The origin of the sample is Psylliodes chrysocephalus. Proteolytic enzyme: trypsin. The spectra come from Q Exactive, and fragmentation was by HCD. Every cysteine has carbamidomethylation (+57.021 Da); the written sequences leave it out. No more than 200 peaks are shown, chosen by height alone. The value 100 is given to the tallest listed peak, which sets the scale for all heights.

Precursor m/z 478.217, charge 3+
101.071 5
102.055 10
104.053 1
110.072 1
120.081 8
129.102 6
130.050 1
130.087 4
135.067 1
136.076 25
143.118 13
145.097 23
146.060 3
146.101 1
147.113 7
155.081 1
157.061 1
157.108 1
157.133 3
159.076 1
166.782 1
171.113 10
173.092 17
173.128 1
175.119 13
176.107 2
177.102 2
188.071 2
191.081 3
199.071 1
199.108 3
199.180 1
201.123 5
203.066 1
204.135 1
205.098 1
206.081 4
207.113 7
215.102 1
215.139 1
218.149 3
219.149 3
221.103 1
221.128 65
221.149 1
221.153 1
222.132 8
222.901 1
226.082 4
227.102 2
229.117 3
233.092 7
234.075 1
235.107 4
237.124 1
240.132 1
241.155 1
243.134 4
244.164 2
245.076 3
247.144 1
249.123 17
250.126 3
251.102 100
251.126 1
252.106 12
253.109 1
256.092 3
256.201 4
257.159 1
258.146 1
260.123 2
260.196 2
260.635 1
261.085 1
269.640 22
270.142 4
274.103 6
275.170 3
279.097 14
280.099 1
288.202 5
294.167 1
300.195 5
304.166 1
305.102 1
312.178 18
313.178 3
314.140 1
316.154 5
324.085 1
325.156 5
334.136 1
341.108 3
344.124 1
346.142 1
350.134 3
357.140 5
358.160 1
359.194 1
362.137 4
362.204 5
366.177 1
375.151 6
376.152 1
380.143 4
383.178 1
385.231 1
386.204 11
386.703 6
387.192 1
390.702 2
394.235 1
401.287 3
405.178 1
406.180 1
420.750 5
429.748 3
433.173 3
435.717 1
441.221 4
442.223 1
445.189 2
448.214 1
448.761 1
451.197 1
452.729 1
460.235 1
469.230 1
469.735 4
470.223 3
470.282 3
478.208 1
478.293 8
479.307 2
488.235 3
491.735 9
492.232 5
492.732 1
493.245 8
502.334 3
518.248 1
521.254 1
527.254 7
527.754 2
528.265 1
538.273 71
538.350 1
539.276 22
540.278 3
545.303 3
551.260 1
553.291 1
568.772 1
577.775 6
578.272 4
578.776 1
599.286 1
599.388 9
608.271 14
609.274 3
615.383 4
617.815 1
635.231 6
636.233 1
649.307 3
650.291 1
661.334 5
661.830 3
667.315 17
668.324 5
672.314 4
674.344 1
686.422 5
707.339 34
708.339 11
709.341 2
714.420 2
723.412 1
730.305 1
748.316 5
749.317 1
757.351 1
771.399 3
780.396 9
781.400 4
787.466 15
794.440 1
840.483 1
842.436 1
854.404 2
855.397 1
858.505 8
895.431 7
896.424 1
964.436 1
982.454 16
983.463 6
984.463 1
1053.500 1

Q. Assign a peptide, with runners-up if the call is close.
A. DYTASDLEPEHR
Assignment confidence: secure

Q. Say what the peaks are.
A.
y1	175.119
y2	312.178
y3	441.221
y4	538.273
y4(2+)	269.640
y5	667.315
y6	780.396
y6(2+)	390.702
y7	895.431
y7(2+)	448.214
y8	982.454
y8(2+)	491.735
y9	1053.500
y9(2+)	527.254
y10(2+)	577.775
b2	279.097
b3	380.143
y1-18	157.108
y2-18	294.167
y4-17	521.254
y4-18(2+)	260.635
y5-18	649.307
y5-17	650.291
y5-18(2+)	325.156
y8-18	964.436
y9-18(2+)	518.248
y10-18(2+)	568.772
b2-18	261.085
b3-18	362.137
b4-18	433.173
b6-18	635.231
b7-18	748.316
a2	251.102
int. TA-28	145.097
int. TA-18	155.081
int. AS	159.076
int. TA	173.092
int. EP-28	199.108
int. DL-28	201.123
int. SD	203.066
int. LE-28	215.139
int. EP	227.102
int. DL	229.117
int. LE	243.134
int. ASD-18	256.092
int. TAS	260.123
int. ASD	274.103
int. DLE	358.160
int. TASD	375.151
int. SDLE	445.189
int. LEPE	469.230
imm E	102.055
imm H	110.072
imm Y	136.076
int. TA-28+i	146.101
a2+i	252.106
a2+2i	253.109
y4(2+)+i	270.142
b2+i	280.099
y2+i	313.178
int. TASD+i	376.152
y3+i	442.223
y8(2+)+i	492.232
y8(2+)+2i	492.732
y9(2+)+i	527.754
y4+i	539.276
y4+2i	540.278
y10(2+)+i	578.272
y10(2+)+2i	578.776
b6-18+i	636.233
y5+i	668.324
b7-18+i	749.317
y6+i	781.400
y8+i	983.463
y8+2i	984.463
Looks chimeric with: TFVDMSQK [z=2] - y1 147.113, b2 249.123, y2 275.170, y3 362.204, y4 493.245, y5 608.271, y6 707.339, y7 854.404